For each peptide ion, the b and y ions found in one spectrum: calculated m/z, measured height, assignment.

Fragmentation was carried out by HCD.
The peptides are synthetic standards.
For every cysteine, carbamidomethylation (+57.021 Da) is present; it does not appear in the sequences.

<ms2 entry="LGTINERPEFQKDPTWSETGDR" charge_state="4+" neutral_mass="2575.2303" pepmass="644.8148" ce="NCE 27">
<mz>171.113 175.119 224.611 272.160 332.648 347.167 385.245 425.688 448.215 499.287 510.263 524.738 576.297 577.258 579.301 582.252 598.276 638.323 643.330 646.299 650.310 664.290 693.324 710.329 710.348 731.338 763.038 764.891 769.033 783.863 801.380 802.716 821.723 850.369 863.942 896.910 951.417 956.981 974.961 1048.469 1096.504 1115.542 1163.496 1285.654 1291.591</mz>
<abundance>16.9 5.2 0.9 12.9 2.2 6.4 1.1 3.6 17.4 0.7 0.8 15.8 1.4 13.3 1.0 2.3 9.4 1.9 1.0 4.4 3.9 32.0 10.5 1.9 1.9 73.1 2.5 5.3 39.7 2.4 0.9 45.9 100.0 14.9 4.2 3.4 3.4 1.2 1.1 18.2 2.9 1.3 7.3 0.8 0.7</abundance>
<assignment>"b_2" "y_1" "y_4++" "b_3" "y_6++" "y_3" "b_4" "y_7++" "y_4" "b_5" "b_13+++" "y_9++" "b_15+++" "y_5" "b_10++" "y_10++" "y_15+++" "b_16+++" "b_11++" "y_11++" "y_16+++" "y_6" "y_17+++" "y_12++" "b_18+++" "y_18+++" "b_20+++" "b_13++" "y_19+++" "y_13++" "b_21+++" "y_20+++" "y_21+++" "y_7" "b_15++" "y_15++" "y_8" "b_16++" "y_16++" "y_9" "y_18++" "b_19++" "y_10" "b_11" "y_11"</assignment>
</ms2>

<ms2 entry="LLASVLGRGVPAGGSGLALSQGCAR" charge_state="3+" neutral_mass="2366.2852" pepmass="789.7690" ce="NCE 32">
<mz>175.119 227.175 246.156 298.213 396.195 406.187 463.208 484.313 591.267 678.299 696.902 701.349 788.962 791.383 810.520 857.444 862.420 867.541 885.955 942.497 966.609 975.504 992.031 1032.526 1035.547 1071.066 1119.557 1127.608 1134.699 1176.579 1233.600 1304.638 1392.796 1401.690 1505.880 1576.917</mz>
<abundance>17.2 38.2 4.4 11.4 3.6 4.6 29.3 7.6 22.7 92.5 5.7 30.2 3.6 63.3 4.0 3.2 75.6 9.3 28.0 29.3 100.0 12.0 9.5 14.4 16.9 67.2 3.3 8.3 6.8 5.8 12.6 3.8 12.8 15.0 3.4 3.9</abundance>
<assignment>"y_1" "b_2" "y_2" "b_3" "y_7++" "y_3" "y_4" "b_5" "y_5" "y_6" "b_16++" "y_15++" "b_18++" "y_7" "b_8" "y_18++" "y_8" "b_9" "y_19++" "y_20++" "b_10" "y_9" "y_21++" "y_10" "y_22++" "y_23++" "y_11" "y_24++" "b_12" "y_12" "y_13" "y_14" "b_16" "y_15" "b_17" "b_18"</assignment>
</ms2>

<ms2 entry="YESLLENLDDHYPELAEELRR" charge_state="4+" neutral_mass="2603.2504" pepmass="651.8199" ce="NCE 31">
<mz>175.119 222.656 287.177 293.113 351.698 380.145 387.217 443.759 471.581 493.229 508.280 509.923 548.266 556.807 573.347 585.960 606.313 623.974 638.338 666.989 702.389 704.683 706.868 742.378 764.381 771.389 773.426 821.895 878.437 886.510 935.458 999.979 1056.521 1112.606</mz>
<abundance>28.1 5.5 4.2 80.9 2.2 20.7 2.8 13.3 4.6 4.4 2.4 7.8 7.3 58.5 3.1 12.0 3.1 44.1 37.8 38.7 2.6 76.0 100.0 15.9 50.3 36.8 2.8 76.2 39.9 5.3 64.4 63.1 35.8 9.0</abundance>
<assignment>"y_1" "y_3++" "y_4++" "b_2" "y_5++" "b_3" "y_6++" "y_7++" "y_11+++" "b_4" "y_8++" "y_12+++" "y_13+++" "y_9++" "y_4" "y_14+++" "b_5" "y_15+++" "y_10++" "y_16+++" "y_5" "y_17+++" "y_11++" "y_18+++" "y_12++" "y_19+++" "y_6" "y_13++" "y_14++" "y_7" "y_15++" "y_16++" "y_17++" "y_9"</assignment>
</ms2>

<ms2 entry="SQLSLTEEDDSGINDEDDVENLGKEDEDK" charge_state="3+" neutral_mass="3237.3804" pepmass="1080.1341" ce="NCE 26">
<mz>216.098 329.182 416.214 506.209 635.252 820.368 932.390 1017.443 1047.495 1060.959 1118.472 1175.986 1240.507 1275.606 1305.028 1355.552 1412.094 1455.610 1505.660 1512.152</mz>
<abundance>100.0 32.8 12.6 9.6 8.0 20.5 11.3 10.3 30.5 19.0 16.0 18.5 30.0 14.5 34.8 83.6 20.6 52.8 9.2 29.0</abundance>
<assignment>"b_2" "b_3" "b_4" "y_4" "y_5" "y_7" "y_16++" "y_18++" "y_9" "y_19++" "y_20++" "y_21++" "y_22++" "y_11" "y_23++" "y_24++" "y_25++" "y_26++" "y_13" "y_27++"</assignment>
</ms2>

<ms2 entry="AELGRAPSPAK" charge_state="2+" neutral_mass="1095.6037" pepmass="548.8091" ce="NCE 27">
<mz>147.113 201.087 218.150 314.171 315.203 391.711 392.227 402.235 440.238 448.769 475.756 499.287 513.291 527.294 570.325 598.331 695.383 726.426 782.416 783.447 896.531 950.505</mz>
<abundance>49.8 45.5 3.8 4.7 52.3 5.0 5.6 4.4 13.4 100.0 9.4 10.9 23.6 10.4 9.7 13.1 3.4 1.9 60.2 39.5 29.0 60.0</abundance>
<assignment>"y_1" "b_2" "y_2" "b_3" "y_3" "b_8++" "y_8++" "y_4" "b_9++" "y_9++" "b_10++" "y_5" "y_10++" "b_5" "y_6" "b_6" "b_7" "y_7" "b_8" "y_8" "y_9" "b_10"</assignment>
</ms2>

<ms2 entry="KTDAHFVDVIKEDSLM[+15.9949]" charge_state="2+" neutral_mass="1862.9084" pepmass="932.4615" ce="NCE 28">
<mz>166.053 279.137 345.177 366.169 416.214 481.196 507.256 553.273 610.239 692.367 700.341 724.858 738.334 749.880 793.396 799.410 817.890 849.938 851.418 868.414 914.437 950.486 1013.505 1065.513 1126.589 1164.582 1254.684 1311.650 1383.727 1448.709 1498.754</mz>
<abundance>86.2 37.4 33.9 22.7 22.7 11.9 8.6 91.7 14.5 21.1 66.0 8.0 68.3 38.9 31.2 67.7 12.3 100.0 36.6 31.1 64.2 23.7 52.4 37.9 83.3 31.7 16.7 13.3 6.7 9.0 11.9</abundance>
<assignment>"y_1" "y_2" "b_3" "y_3" "b_4" "y_4" "b_9++" "b_5" "y_5" "b_12++" "b_6" "y_12++" "y_6" "b_13++" "b_14++" "b_7" "y_14++" "b_15++" "y_7" "y_15++" "b_8" "y_8" "b_9" "y_9" "b_10" "y_10" "b_11" "y_11" "b_12" "y_12" "b_13"</assignment>
</ms2>

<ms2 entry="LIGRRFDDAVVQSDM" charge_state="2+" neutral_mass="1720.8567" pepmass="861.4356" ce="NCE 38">
<mz>150.058 265.085 429.751 480.176 487.264 522.783 572.317 621.851 685.881 786.910 858.494 973.521</mz>
<abundance>10.9 7.7 44.2 4.4 100.0 32.6 24.3 15.3 9.0 39.1 7.6 11.4</abundance>
<assignment>"y_1" "y_2" "b_7++" "y_4" "b_8++" "b_9++" "b_10++" "b_11++" "b_12++" "b_14++" "b_7" "b_8"</assignment>
</ms2>

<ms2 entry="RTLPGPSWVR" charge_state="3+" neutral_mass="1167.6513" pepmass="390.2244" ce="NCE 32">
<mz>175.119 258.156 274.187 322.679 371.240 460.267 525.314 547.299 644.352 701.373</mz>
<abundance>81.3 22.1 17.0 12.5 96.3 35.7 100.0 73.7 29.8 30.3</abundance>
<assignment>"y_1" "b_2" "y_2" "y_5++" "b_3" "y_3" "b_5" "y_4" "y_5" "y_6"</assignment>
</ms2>

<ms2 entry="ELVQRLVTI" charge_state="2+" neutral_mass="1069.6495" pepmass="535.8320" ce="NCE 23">
<mz>132.102 233.150 243.134 332.218 342.202 365.235 370.227 414.769 419.761 470.285 471.311 601.403 626.362 729.462 739.446 828.530 838.515 939.562</mz>
<abundance>14.0 100.0 21.2 4.5 4.8 1.5 6.0 10.1 6.2 14.0 2.2 11.1 3.2 27.4 11.8 34.4 70.5 12.0</abundance>
<assignment>"y_1" "y_2" "b_2" "y_3" "b_3" "y_6++" "b_6++" "y_7++" "b_7++" "b_8++" "y_8++" "y_5" "b_5" "y_6" "b_6" "y_7" "b_7" "b_8"</assignment>
</ms2>

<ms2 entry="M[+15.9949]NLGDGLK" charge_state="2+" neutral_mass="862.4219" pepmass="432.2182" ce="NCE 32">
<mz>147.113 260.197 262.086 317.218 375.170 432.245 489.267 602.351 716.394</mz>
<abundance>44.7 7.4 32.9 51.2 5.9 26.5 100.0 46.4 20.5</abundance>
<assignment>"y_1" "y_2" "b_2" "y_3" "b_3" "y_4" "y_5" "y_6" "y_7"</assignment>
</ms2>

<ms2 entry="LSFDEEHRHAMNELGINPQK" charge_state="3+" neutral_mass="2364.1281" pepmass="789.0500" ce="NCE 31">
<mz>147.113 201.123 275.171 372.224 486.267 576.265 611.784 656.373 676.343 677.304 734.325 754.394 769.457 798.847 822.923 855.389 858.363 883.899 887.444 940.441 951.966 997.463 1009.479 1012.542 1014.464 1045.989 1083.013 1110.019 1126.529 1143.583</mz>
<abundance>36.0 26.5 19.8 100.0 28.4 15.6 26.6 22.7 13.4 8.0 23.5 20.3 20.3 48.3 18.7 25.8 7.2 84.8 11.7 31.8 11.0 78.5 24.1 10.0 8.7 8.6 17.4 7.0 10.6 11.0</abundance>
<assignment>"y_1" "b_2" "y_2" "y_3" "y_4" "b_9++" "b_10++" "y_6" "y_12++" "b_11++" "b_12++" "y_13++" "y_7" "b_13++" "y_14++" "b_14++" "b_7" "b_15++" "y_15++" "b_16++" "y_16++" "b_17++" "y_17++" "y_9" "b_8" "b_18++" "y_18++" "b_19++" "y_19++" "y_10"</assignment>
</ms2>

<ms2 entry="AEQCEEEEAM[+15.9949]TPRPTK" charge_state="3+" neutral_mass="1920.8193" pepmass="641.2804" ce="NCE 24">
<mz>147.113 201.087 299.687 329.146 345.213 350.211 423.729 459.247 489.176 501.314 523.769 588.290 598.367 618.219 652.811 717.332 747.261 797.348 846.450 861.377 876.304 925.898 1005.347 1046.530 1076.384 1175.573 1304.615</mz>
<abundance>1.2 41.2 1.5 16.2 2.6 2.1 2.4 9.6 5.0 0.4 9.0 18.3 8.5 2.5 30.2 39.7 1.7 100.0 2.5 96.3 1.5 3.8 1.1 1.3 0.8 1.0 0.5</abundance>
<assignment>"y_1" "b_2" "y_5++" "b_3" "y_3" "y_6++" "y_7++" "y_8++" "b_4" "y_4" "y_9++" "y_10++" "y_5" "b_5" "y_11++" "y_12++" "b_6" "y_13++" "y_7" "y_14++" "b_7" "y_15++" "b_8" "y_9" "b_9" "y_10" "y_11"</assignment>
</ms2>

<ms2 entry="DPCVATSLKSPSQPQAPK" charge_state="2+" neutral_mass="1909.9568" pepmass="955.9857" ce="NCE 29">
<mz>147.113 244.166 315.203 373.118 472.186 540.314 543.223 644.271 720.396 852.457 898.472 939.489 1067.584 1267.700 1439.785</mz>
<abundance>7.3 36.1 11.0 19.3 17.0 28.1 23.5 8.6 10.8 26.0 100.0 36.7 19.0 11.5 8.1</abundance>
<assignment>"y_1" "y_2" "y_3" "b_3" "b_4" "y_5" "b_5" "b_6" "y_14++" "y_8" "y_17++" "y_9" "y_10" "y_12" "y_14"</assignment>
</ms2>

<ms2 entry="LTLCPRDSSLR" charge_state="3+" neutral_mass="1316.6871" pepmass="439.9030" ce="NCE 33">
<mz>175.119 215.139 288.203 367.201 375.235 415.728 462.267 495.743 552.285 577.294 602.809 830.448 1030.499</mz>
<abundance>12.7 8.4 0.8 0.3 0.5 18.7 11.8 23.4 89.7 3.9 100.0 0.9 1.7</abundance>
<assignment>"y_1" "b_2" "y_2" "y_6++" "y_3" "y_7++" "y_4" "y_8++" "y_9++" "y_5" "y_10++" "y_7" "b_9"</assignment>
</ms2>